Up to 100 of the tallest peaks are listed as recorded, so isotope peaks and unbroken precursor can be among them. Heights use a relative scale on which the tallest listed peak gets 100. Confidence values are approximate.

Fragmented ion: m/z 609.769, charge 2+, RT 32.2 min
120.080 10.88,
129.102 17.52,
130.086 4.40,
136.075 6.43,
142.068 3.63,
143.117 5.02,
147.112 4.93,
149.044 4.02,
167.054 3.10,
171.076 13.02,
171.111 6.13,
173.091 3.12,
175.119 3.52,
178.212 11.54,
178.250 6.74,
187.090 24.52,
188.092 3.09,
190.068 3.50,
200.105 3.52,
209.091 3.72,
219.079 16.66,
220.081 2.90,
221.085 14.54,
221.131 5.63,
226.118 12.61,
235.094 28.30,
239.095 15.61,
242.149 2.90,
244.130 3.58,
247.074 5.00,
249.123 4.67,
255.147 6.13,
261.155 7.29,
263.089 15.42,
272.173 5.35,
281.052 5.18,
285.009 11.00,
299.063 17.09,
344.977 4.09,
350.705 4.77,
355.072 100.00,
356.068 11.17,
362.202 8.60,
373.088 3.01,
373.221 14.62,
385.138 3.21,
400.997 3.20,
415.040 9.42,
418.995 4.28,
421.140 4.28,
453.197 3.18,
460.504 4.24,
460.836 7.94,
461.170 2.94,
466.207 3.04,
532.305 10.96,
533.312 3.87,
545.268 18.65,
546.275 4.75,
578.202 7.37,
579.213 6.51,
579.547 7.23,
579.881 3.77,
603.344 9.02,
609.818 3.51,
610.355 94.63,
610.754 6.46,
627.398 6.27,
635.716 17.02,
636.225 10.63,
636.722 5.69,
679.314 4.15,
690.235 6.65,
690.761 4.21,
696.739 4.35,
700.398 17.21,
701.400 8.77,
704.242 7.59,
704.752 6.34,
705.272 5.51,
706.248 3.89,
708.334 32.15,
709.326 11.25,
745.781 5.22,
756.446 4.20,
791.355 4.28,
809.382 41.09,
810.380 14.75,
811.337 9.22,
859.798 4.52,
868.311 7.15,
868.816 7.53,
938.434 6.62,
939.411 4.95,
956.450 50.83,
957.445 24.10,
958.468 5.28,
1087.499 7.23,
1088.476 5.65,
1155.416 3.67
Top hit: MMFTYGDTPR (prob. 99%)
Mods: none
Formula: C53H79N13O16S2
Bonds covered: 8 of 9
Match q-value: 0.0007
Explained peaks: 175.119 y1, 272.173 y2, 373.221 y3, 545.268 y5, 708.334 y6, 809.382 y7, 956.450 y8, 1087.499 y9, 263.089 b2, 255.147 y2-17, 938.434 y8-18, 235.094 a2, 120.080 imm F, 136.075 imm Y, 546.275 y5 iso1, 810.380 y7 iso1

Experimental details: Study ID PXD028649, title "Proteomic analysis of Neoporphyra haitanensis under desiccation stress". Sample origin: Pyropia haitanensis. Conditions of this sample: material: thalli; treatment: desiccation to 5% relative water content. Protease for the digest: trypsin. The spectra come from Orbitrap Fusion Lumos, and fragmentation was by HCD.